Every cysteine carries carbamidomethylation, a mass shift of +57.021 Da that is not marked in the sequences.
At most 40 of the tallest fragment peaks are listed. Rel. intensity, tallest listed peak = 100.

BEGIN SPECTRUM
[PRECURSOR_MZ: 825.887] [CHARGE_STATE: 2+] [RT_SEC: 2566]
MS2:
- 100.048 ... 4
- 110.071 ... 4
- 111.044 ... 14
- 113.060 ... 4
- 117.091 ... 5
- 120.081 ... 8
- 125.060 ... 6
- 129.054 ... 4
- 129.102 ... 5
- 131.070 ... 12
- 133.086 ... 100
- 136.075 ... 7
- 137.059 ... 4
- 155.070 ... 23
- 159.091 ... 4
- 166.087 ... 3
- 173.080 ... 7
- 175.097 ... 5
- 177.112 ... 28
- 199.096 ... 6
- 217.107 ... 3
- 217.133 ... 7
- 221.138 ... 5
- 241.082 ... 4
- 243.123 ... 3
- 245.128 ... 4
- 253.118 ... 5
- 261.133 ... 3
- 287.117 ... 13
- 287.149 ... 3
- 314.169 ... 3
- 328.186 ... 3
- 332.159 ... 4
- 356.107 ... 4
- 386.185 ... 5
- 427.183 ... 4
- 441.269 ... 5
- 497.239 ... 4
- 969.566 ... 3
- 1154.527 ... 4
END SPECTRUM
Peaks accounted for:
166.087 → y1
253.118 → y2
497.239 → y4
1154.527 → b10
241.082 → b2-H2O
356.107 → b3-H2O
120.081 → imm. F
Assignment: EEDVEKPVNNPFSF
Confidence in the match: 60%
Other possibilities: n/a

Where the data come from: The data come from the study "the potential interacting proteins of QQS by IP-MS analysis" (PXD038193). Sample from Arabidopsis thaliana. The sample: material: anthers; time: flower stage 12-15; genotype: QQS overexpression (35S:QQS-Flag); extract: anti-FLAG immunoprecipitation. Enzyme: trypsin. Note that the data were acquired on LTQ with HCD fragmentation.